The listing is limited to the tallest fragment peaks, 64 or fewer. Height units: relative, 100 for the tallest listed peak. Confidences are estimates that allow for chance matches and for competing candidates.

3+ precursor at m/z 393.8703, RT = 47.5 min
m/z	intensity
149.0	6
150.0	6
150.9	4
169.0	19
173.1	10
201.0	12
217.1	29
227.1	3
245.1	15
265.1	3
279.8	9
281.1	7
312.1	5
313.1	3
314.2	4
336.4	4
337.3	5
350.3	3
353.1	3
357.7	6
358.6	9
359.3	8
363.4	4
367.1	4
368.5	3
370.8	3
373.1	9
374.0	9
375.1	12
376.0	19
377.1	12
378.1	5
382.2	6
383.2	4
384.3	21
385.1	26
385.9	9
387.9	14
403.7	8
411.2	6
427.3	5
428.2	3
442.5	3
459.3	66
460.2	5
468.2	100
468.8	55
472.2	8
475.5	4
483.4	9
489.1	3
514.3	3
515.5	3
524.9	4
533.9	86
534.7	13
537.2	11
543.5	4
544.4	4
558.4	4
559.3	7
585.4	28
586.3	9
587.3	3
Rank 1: IMETFFVHR
Confidence: firm, 99%
PTMs: none | Error: -1.3 ppm | Intensity explained: 45% | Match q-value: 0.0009 | Precursor neutral mass: 1178.589 Da
Explained peaks:
217.1 a2
245.1 b2
279.8 y4^2+
385.1 b6^2+
387.9 precursor-18^3+
411.2 y3
459.3 y7-18^2+
468.2 y7^2+
533.9 y8^2+
558.4 y4

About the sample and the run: Protease: trypsin. Method used for fragmentation: CID. The fragment scans are low resolution (about ±0.5 m/z).